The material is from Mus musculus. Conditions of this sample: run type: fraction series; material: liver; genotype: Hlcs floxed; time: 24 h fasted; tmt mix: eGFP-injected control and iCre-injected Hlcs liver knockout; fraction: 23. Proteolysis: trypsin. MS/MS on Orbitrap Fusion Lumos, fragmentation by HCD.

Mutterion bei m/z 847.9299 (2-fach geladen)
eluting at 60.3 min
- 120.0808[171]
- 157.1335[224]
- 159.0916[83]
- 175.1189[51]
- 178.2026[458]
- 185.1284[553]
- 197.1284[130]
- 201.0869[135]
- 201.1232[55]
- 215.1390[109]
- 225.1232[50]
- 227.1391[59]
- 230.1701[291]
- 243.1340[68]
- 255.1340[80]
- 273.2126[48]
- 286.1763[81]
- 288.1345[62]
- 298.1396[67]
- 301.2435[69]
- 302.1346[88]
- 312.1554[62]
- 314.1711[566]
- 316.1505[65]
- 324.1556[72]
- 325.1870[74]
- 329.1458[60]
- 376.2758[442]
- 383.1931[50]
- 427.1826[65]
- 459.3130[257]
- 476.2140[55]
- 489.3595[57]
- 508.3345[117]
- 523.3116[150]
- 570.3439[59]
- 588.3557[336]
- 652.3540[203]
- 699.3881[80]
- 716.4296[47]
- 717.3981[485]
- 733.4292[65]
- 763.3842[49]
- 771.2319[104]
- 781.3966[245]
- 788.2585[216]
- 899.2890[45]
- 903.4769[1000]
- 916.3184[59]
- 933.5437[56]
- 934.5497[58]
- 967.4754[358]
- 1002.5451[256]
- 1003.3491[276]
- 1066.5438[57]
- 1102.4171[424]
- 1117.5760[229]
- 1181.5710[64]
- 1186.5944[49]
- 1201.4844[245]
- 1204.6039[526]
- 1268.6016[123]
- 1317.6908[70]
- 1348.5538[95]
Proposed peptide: LAEISDVWEEM[Oxidation]K[TMT6plex]
ID confidence: near certain
Modified residues: oxidation on M11 and a TMT 6/10/11-plex tag on K12; Formula: C72[13C]4H120N15[15N]O25S; Calculated monoisotopic mass: 1693.8436 Da; Share of listed intensity explained: 63%; Bonds covered: 10 of 11; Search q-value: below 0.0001; From protein: Spectrin beta chain, non-erythrocytic 1 (Sptbn1, Q62261); Residues whose order the peaks leave open: L1-A2
Fragment annotation: 903.4769 -> y5-CH4SO, 314.1711 -> b3, 185.1284 -> b2, 1204.6039 -> y8-CH4SO, 717.3981 -> y4-CH4SO, 376.2758 -> y1, 967.4754 -> y5, 588.3557 -> y3-CH4SO, 230.1701 -> cleaved tag, 459.3130 -> y2-CH4SO, 1002.5451 -> y6-CH4SO, 781.3966 -> y4, 1117.5760 -> y7-CH4SO, 157.1335 -> a2, 652.3540 -> y3, 523.3116 -> y2, 1268.6016 -> y8, 302.1346 -> internal SDV, 159.0916 -> imm W, 286.1763 -> a3, 1317.6908 -> y9-CH4SO, 298.1396 -> internal ISD-H2O, 316.1505 -> internal ISD, 1181.5710 -> y7, 1066.5438 -> y6, 763.3842 -> y4-H2O